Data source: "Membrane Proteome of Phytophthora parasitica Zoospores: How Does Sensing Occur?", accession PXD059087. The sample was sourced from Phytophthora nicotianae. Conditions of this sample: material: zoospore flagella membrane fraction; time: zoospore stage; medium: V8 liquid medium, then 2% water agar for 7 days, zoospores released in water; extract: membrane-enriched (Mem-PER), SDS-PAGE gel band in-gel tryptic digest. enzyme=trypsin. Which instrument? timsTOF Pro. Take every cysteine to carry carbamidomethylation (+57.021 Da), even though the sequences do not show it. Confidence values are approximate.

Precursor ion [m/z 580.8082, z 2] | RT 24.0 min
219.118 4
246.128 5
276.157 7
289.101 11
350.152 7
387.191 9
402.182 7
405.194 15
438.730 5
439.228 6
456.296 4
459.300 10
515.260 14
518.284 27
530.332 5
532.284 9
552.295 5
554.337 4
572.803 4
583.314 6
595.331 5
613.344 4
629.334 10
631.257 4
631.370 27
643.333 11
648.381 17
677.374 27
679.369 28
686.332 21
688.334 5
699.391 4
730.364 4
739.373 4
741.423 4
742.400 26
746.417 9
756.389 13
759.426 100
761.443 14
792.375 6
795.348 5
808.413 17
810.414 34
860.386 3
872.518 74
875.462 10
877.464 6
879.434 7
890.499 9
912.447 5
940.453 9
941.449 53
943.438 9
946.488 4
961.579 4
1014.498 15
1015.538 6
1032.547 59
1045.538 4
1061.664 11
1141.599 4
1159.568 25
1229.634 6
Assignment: GACLQILEEK
Posterior probability: 99%
Mods: only the fixed ones
Molecular formula: C49H85N13O17S
Precursor error: +9.6 ppm
Cleavages seen: 9 of 9
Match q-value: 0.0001
Protein: Ankyrin-2 (AM587_10008838, W2ISL3)
Protein positions: 17-26
What each peak is: [(276.157, "y_2"), (405.194, "y_3"), (518.284, "y_4"), (631.370, "y_5"), (759.426, "y_6"), (872.518, "y_7"), (1032.547, "y_8"), (552.295, "y_9++"), (289.101, "b_3"), (402.182, "b_4"), (643.333, "b_6"), (1014.498, "b_9"), (387.191, "y_3-H2O"), (741.423, "y_6-H2O"), (742.400, "y_6-NH3")]